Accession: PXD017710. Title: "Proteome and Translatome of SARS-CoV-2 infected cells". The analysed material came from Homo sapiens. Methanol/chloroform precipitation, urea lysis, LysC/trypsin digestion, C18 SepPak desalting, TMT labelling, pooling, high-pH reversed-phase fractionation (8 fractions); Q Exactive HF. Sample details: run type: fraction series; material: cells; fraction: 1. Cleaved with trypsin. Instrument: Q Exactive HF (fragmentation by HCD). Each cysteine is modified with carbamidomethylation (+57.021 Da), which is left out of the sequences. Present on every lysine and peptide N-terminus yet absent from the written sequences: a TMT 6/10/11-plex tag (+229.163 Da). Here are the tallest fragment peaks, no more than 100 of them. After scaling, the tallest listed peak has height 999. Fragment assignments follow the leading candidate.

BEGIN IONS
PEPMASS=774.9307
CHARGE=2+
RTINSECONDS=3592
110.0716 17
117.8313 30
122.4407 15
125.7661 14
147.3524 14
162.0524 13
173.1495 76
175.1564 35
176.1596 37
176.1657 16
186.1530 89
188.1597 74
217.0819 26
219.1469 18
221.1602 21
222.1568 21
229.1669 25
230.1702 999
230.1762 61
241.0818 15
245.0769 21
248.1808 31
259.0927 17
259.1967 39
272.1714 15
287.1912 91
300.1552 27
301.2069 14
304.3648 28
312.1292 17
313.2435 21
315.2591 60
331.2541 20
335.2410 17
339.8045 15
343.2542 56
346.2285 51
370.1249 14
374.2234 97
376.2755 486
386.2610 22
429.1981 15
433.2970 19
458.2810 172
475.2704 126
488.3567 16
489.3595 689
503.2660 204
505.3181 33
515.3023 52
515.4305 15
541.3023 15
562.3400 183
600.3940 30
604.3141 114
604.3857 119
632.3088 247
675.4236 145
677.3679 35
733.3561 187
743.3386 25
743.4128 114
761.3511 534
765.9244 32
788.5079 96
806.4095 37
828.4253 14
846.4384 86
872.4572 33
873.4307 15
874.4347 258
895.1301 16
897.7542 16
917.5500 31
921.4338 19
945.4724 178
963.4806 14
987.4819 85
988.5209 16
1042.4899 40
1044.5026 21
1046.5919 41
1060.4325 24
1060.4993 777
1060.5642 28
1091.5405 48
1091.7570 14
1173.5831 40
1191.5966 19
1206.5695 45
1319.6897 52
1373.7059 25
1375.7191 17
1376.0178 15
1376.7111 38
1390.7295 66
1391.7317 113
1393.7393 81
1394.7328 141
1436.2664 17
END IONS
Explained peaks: 217.0819 int(SE); 230.1702 cleaved tag; 241.0818 int(EE-H2O); 259.0927 int(EE); 259.1967 a1; 287.1912 b1; 300.1552 int(LAD); 346.2285 a2; 374.2234 b2; 376.2755 y1; 429.1981 int(ELAD); 475.2704 a3; 489.3595 y2; 503.2660 b3; 604.3141 a4; 604.3857 y3; 632.3088 b4; 675.4236 y4; 733.3561 a5; 743.3386 b5-H2O; 761.3511 b5; 765.9244 prec-H2O(2+); 788.5079 y5; 846.4384 a6; 874.4347 b6; 917.5500 y6; 945.4724 b7; 1042.4899 b8-H2O; 1046.5919 y7; 1060.4993 b8; 1173.5831 b9
Plausible peptides:
- GSEEELADIK (99%)
PTMs: only the fixed ones | Intensity explained: 69% | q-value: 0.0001 | From protein: DnaJ homolog subfamily C member 9 (DNAJC9, Q8WXX5) | Taxon: Homo sapiens | Neutral mass: 1547.847 Da | Order not fixed by the main ion series: none
Probable co-eluting peptide: LDGLDEDGEK, charge 2, m/z 774.91; its peaks: 458.2810 b2; 505.3181 y2; 515.3023 b3; 562.3400 y3; 677.3679 y4; 743.4128 b5; 806.4095 y5; 872.4572 b6; 921.4338 y6; 987.4819 b7; 1044.5026 b8; 1091.5405 y8; 1206.5695 y9